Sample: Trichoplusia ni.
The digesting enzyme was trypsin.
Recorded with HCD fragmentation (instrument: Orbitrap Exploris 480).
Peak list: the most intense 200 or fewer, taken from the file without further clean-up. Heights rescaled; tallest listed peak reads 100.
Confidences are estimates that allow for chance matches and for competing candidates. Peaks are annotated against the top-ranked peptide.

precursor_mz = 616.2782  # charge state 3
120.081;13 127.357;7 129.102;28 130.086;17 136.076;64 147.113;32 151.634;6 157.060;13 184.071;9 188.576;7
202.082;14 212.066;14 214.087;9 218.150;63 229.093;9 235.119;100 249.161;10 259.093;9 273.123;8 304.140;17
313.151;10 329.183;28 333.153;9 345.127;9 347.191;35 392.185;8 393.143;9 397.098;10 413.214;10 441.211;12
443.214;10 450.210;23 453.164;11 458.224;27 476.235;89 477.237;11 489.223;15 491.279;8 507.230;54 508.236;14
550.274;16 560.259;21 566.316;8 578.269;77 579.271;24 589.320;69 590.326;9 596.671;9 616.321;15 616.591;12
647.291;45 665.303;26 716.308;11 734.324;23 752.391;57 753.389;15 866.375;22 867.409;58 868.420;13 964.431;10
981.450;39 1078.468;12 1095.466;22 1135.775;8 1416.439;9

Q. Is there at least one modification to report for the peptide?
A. Modifications to report: none.

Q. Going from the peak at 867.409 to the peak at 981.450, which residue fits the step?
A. A residue mass of 114.043, that of asparagine (N), matches the observed gap of 114.041.

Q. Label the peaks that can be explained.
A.
y1: 147.113
y2: 218.150
y3: 347.191
y4: 476.235
y5: 589.320
y7: 867.409
y8: 981.450
b2: 235.119
b5: 450.210
b6: 507.230
b7: 578.269
b8: 665.303
b8^2: 333.153
b10: 866.375
y1-H2O: 129.102
y1-NH3: 130.086
y3-H2O: 329.183
y4-H2O: 458.224
y8-NH3: 964.431
y9-NH3: 1078.468
b3-H2O: 304.140
b6-H2O: 489.223
b7-H2O: 560.259
b8-H2O: 647.291
b9-H2O: 734.324
a7: 550.274
int. SN-H2O: 184.071
int. SN: 202.082
int. NN: 229.093
int. EE: 259.093
int. PSGA: 313.151
int. NDY: 393.143
int. PSGAGA: 441.211
int. IEEA: 443.214
imm. Y: 136.076
y4 13C: 477.237
b6 13C: 508.236
b7 13C: 579.271
y5 13C: 590.326
y7 13C: 868.420

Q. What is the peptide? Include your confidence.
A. HPSGAGASSNNDYIEEAK [0.99]

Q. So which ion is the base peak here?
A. m/z: 235.119 | Ion: b2 | Description: the first 2 residues (HP), charge 1+

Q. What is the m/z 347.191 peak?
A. m/z 347.191, ion y3, the last 3 residues (EAK), charge 1+.

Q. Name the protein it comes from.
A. LOW QUALITY PROTEIN: egalitarian protein homolog (LOC113502872, A0A7E5WI14), residues 83 to 100; it is shared, with other genes numbering 1.